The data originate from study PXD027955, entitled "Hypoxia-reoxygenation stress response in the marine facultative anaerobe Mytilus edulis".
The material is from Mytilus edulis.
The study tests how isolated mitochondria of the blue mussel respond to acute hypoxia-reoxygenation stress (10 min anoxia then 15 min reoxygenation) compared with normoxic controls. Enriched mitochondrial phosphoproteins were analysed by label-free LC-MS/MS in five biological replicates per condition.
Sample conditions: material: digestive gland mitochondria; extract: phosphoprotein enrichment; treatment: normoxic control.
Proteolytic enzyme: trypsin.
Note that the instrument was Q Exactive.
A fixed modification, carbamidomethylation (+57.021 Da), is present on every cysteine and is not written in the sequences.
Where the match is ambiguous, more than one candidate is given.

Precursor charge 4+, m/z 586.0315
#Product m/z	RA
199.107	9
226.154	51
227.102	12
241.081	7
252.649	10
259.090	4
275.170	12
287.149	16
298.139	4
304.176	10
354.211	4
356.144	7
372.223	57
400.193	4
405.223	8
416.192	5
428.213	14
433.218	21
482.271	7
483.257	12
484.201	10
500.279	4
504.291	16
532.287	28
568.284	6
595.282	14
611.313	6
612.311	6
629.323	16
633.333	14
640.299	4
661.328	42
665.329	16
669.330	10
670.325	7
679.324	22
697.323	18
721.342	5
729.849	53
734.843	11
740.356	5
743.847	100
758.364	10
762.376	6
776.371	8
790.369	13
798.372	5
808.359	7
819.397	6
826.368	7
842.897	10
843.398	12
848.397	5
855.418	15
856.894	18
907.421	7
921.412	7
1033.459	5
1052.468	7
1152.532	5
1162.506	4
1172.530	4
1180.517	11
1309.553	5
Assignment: FREVEEGGERPAEPEEQPKQ (prob. 99%)
PTMs: none
Monoisotopic mass: 2340.0982 Da
Mass error: -0.6 ppm
Explained intensity: 75%
Source protein: NADH dehydrogenase [ubiquinone] iron-sulfur protein 3, mitochondrial (MEDL_313, A0A8S3PMQ7)
Peak identities:
b13 2+: 743.85
y3: 372.22
PK internal: 226.15
b5: 661.33
b4: 532.29
b12 2+: 679.32
b3: 433.22
b15 2+: 856.89
a4: 504.29
y5: 629.32
b2-NH3: 287.15
y7: 855.42
y7 2+: 428.21
a5: 633.33
b10 2+: 595.28
b6: 790.37
y2: 275.17
EP internal: 227.10
y4-NH3: 483.26
b13-H2O 2+: 734.84
y6: 758.36
PEEQ internal: 484.20
b2: 304.18
EP-CO internal: 199.11
y14 2+: 776.37
a3: 405.22
b12-H2O 2+: 670.33
y4-H2O: 482.27
b16 2+: 921.41
EE-H2O internal: 241.08
EPE internal: 356.14
a6: 762.38
y5-H2O: 611.31
b3-NH3: 416.19
b9: 1033.46
y6-H2O: 740.36
b10-NH3: 1172.53
GGER internal: 400.19
EE internal: 259.09
y3-H2O: 354.21
PAE internal: 298.14
y4: 500.28